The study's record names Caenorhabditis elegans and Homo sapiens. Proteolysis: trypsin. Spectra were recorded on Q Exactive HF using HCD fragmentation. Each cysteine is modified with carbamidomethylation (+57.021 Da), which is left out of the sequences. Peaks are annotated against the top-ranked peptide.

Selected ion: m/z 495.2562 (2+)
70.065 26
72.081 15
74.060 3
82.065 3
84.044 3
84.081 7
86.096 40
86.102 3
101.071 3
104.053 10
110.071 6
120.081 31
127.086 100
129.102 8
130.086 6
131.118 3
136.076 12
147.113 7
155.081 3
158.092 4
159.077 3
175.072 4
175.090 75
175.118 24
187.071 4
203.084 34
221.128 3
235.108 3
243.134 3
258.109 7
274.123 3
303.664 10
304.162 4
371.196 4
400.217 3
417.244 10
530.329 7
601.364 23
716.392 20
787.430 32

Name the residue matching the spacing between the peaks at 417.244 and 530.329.
The residue matching the gap of 113.085 is leucine or isoleucine (L/I), residue mass 113.084.

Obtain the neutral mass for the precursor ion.
First m/z − 1.00728, then × 2: 988.498 Da.

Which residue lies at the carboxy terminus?
R, arginine.

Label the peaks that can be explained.
175.118  y1
304.162  y2
417.244  y3
530.329  y4
601.364  y5
716.392  y6
787.430  y7
203.084  b2
274.123  b3
158.092  y1-17
400.217  y3-17
175.090  a2
159.077  int AD-28
187.071  int AD
243.134  int LE
258.109  int ADA
84.044  E-18 immonium
86.096  L/I immonium
104.053  M immonium

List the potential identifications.
AMADALLER
How sure: 99%

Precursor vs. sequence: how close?
The error is -3.4 ppm relative to the theoretical m/z of 495.2579.